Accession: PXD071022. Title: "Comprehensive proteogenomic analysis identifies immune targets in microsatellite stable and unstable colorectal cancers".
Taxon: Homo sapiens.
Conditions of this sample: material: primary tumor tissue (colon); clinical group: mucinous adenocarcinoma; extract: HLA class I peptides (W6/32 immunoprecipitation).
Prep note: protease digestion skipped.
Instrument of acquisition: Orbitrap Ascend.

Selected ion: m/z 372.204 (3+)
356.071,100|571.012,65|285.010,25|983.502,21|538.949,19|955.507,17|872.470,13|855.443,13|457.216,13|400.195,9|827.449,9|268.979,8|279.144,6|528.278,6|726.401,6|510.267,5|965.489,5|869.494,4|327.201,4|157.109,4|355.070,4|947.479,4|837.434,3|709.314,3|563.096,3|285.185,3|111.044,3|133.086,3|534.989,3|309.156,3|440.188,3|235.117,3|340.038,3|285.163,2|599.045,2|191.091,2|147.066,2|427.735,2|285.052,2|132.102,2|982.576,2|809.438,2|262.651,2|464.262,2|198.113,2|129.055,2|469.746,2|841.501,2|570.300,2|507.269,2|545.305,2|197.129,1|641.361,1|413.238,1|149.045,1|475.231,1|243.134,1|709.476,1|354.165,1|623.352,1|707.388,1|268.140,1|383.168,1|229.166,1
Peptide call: RQDGLREQL
Assignment confidence: very high
Mods: none
Elemental formula: C45H79N17O16
Share of listed intensity explained: 26%
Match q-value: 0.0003
Organism: Homo sapiens
Observed mass: 1113.590 Da
Residues the ladder does not order: R1-D3
Peak labels:
mz,ion
132.102,y1
243.134,y2-NH3
268.140,b2-NH3
383.168,b3-NH3
400.195,b3
440.188,b4-NH3
457.216,b4
528.278,y4-NH3
545.305,y4
570.300,b5
641.361,y5-NH3
726.401,b6
827.449,a7
837.434,b7-H2O
855.443,b7
955.507,a8
965.489,b8-H2O
983.502,b8